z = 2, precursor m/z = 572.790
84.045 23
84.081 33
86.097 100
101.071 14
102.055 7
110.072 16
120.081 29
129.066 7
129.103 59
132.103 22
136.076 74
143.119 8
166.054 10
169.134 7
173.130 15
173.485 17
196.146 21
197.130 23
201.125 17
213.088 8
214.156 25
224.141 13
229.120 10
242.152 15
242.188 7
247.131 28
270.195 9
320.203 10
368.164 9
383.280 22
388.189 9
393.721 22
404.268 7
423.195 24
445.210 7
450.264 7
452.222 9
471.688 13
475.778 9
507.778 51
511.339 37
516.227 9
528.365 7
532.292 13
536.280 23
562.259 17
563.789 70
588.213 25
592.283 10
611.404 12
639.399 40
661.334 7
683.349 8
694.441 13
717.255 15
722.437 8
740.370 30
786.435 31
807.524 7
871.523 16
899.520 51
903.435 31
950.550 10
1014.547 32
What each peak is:
mz,ion
166.05,y1
423.20,y3
536.28,y4
683.35,y5
740.37,y6
903.44,y7
452.22,y7(2+)
242.15,b2
224.14,b2-H2O
388.19,b3-NH3
445.21,b4-NH3
592.28,b5-NH3
101.07,a1
214.16,a2
563.79,parent-H2O(2+)
368.16,int YGF
84.05,imm E-H2O
84.08,imm K-NH3
86.10,imm L/I
102.06,imm E
120.08,imm F
136.08,imm Y
Proposed sequence: QLYGFLKEM(+15.99)
Est. probability: 0.99
Other contenders: n/a
PTMs: oxidation on M9
Elemental formula: C53H81N11O15S
Theoretical neutral mass: 1143.5634 Da
Explained intensity: 43%
Bonds covered: 6 of 8
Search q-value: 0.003
Protein match: GRIP and coiled-coil domain-containing protein 2 (GCC2, Q8IWJ2)
Residues whose order the peaks leave open: Q1-L2, K7-E8
Further peaks fit a co-eluting peptide: RLLQQM(+15.99)IDI [z=2] - y1 132.10, y2 247.13, b2 270.20, b3 383.28, b4 511.34, b5 639.40, b6 786.44, b7 899.52, b8 1014.55

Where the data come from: Origin (species): Homo sapiens. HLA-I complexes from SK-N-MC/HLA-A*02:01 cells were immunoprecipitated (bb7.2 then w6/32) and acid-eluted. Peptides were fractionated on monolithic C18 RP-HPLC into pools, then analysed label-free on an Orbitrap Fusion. Enzyme: none (no digestion step). Setup: Orbitrap Fusion, HCD.